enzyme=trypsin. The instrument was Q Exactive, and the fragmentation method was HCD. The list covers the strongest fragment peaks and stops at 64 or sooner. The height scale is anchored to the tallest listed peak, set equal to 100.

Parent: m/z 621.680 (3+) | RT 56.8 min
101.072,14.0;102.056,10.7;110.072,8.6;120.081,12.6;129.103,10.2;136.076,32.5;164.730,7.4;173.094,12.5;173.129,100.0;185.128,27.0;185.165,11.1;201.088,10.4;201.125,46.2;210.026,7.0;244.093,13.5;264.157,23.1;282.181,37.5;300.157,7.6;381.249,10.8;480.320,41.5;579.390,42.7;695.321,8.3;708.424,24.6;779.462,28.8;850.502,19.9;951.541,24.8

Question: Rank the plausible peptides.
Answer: TVNELQNLTAAEVVVPR[+10.0083]
Estimated confidence: 99%

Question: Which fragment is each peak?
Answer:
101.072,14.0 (imm. Q);102.056,10.7 (imm. E);110.072,8.6 (?);120.081,12.6 (?);129.103,10.2 (?);136.076,32.5 (?);164.730,7.4 (?);173.094,12.5 (int. TA);173.129,100.0 (a2);185.128,27.0 (y1);185.165,11.1 (?);201.088,10.4 (int. AE);201.125,46.2 (b2);210.026,7.0 (?);244.093,13.5 (int. NE);264.157,23.1 (?);282.181,37.5 (y2);300.157,7.6 (int. AEV);381.249,10.8 (y3);480.320,41.5 (y4);579.390,42.7 (y5);695.321,8.3 (?);708.424,24.6 (y6);779.462,28.8 (y7);850.502,19.9 (y8);951.541,24.8 (y9)

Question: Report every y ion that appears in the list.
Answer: y1, y2, y3, y4, y5, y6, y7, y8 and y9.